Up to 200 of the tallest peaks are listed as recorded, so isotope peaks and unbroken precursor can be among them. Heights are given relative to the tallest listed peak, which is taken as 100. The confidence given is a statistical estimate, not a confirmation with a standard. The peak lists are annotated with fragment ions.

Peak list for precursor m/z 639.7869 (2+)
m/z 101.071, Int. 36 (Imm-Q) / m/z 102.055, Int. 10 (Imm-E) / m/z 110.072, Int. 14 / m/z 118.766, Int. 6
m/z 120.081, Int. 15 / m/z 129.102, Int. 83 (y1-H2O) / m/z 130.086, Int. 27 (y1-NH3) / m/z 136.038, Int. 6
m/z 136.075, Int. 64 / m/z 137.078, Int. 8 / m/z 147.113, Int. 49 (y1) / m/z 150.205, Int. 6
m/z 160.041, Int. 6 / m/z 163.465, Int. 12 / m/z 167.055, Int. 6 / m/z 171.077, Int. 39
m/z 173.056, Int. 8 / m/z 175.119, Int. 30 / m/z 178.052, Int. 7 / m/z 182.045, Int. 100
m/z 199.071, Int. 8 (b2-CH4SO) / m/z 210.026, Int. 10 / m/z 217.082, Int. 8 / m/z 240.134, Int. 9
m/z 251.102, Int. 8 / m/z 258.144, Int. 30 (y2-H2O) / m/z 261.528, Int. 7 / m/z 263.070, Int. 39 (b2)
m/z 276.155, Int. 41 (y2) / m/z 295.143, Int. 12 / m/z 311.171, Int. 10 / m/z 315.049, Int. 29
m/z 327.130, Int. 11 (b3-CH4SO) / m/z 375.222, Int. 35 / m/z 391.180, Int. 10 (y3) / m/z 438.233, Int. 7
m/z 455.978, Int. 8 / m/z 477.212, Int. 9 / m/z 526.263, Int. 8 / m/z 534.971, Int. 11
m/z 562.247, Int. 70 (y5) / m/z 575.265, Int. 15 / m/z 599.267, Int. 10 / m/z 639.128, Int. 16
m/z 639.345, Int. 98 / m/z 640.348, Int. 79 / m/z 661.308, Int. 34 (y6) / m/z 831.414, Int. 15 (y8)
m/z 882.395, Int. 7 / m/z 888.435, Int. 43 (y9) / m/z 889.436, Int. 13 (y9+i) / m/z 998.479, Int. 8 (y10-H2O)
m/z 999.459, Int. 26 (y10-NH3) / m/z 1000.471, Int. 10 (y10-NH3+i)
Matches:
  DM[Oxidation]QGGLVGNDEK	firm, 99%
Calculated mass: 1277.5558 Da
Precursor mass error: +2.7 ppm
Bonds covered: 8 of 11
Neutral mass: 1277.559 Da
Stretches of unproven order: D1-M2, G5-L6, G8-N9

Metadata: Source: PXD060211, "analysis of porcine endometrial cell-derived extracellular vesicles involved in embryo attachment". The sample originates from Sus scrofa domesticus. Experimental condition: strain: primary endometrial cells; material: extracellular vesicles from cell culture medium; medium: DMEM without fetal bovine serum. The digest was prepared with trypsin. Data were collected on Q Exactive.